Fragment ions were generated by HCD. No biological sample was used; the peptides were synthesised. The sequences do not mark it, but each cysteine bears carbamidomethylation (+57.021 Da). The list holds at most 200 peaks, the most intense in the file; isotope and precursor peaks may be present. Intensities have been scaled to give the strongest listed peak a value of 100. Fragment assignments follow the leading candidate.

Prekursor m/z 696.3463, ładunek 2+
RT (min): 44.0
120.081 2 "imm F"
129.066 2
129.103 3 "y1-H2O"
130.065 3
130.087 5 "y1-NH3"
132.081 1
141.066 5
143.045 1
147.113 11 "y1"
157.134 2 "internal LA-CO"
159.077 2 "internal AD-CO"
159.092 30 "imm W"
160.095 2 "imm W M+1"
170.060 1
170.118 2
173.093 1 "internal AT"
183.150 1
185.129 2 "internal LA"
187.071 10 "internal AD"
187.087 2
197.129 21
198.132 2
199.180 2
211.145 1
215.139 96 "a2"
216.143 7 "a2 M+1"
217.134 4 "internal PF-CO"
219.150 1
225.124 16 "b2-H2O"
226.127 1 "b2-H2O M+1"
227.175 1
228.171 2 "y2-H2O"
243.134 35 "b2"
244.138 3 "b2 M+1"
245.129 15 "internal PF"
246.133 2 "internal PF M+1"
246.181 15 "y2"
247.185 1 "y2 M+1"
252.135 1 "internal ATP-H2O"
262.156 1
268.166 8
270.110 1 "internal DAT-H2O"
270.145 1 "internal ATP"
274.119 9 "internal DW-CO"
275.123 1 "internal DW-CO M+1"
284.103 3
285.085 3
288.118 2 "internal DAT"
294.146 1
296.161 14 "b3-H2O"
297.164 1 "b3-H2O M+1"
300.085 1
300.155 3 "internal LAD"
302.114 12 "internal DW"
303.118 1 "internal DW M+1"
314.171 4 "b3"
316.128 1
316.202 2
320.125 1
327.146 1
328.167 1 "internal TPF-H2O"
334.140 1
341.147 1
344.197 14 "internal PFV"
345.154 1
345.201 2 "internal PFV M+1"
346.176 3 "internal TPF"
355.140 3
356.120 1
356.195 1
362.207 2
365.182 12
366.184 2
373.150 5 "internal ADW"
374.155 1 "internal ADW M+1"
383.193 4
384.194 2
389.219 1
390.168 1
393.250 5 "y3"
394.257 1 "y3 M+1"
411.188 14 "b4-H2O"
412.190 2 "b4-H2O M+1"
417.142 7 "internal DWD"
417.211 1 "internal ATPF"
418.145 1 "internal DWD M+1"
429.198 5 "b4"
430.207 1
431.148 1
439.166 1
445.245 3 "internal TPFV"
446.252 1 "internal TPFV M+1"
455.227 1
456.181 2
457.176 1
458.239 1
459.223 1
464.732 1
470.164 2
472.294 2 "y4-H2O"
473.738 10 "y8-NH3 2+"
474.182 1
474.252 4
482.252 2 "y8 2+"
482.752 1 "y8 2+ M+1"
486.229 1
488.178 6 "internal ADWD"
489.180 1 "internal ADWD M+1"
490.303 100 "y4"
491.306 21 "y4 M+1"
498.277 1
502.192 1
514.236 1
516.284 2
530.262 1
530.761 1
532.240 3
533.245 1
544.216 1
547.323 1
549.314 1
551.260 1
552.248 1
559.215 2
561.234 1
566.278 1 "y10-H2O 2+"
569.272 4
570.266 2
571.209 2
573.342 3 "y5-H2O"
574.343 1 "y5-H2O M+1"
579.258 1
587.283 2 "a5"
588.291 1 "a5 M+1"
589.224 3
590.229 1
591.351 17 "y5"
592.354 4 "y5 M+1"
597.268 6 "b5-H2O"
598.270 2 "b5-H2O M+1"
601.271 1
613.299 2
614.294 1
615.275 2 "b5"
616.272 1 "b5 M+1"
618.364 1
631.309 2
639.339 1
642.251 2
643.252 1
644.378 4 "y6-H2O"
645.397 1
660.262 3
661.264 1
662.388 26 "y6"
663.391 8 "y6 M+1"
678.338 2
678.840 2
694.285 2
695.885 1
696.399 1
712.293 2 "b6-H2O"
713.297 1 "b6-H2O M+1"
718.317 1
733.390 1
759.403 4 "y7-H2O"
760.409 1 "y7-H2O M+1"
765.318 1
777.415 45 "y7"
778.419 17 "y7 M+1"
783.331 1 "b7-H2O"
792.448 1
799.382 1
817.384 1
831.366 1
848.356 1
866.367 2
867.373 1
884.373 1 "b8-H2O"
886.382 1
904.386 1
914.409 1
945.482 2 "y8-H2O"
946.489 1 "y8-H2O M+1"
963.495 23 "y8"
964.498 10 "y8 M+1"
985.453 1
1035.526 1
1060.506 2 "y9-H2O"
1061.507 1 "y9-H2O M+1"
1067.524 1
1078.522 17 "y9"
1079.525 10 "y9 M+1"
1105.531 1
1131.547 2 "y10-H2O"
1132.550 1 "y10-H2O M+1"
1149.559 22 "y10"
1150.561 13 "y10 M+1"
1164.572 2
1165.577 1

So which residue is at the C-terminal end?
Residue: lysine (K).

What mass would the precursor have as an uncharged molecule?
1390.678 Da. Working: subtract the proton mass 1.00728 from the m/z, then multiply by 2.

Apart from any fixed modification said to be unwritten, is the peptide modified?
No.

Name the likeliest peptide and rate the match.
ELADWDATPFVK - high, 99%

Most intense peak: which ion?
m/z 490.303 corresponds to y4, i.e. the last 4 residues (PFVK), charge 1+.

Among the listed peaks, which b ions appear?
b2, b3, b4 and b5.

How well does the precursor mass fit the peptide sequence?
Theoretical m/z = 696.3457, thus error = +0.8 ppm.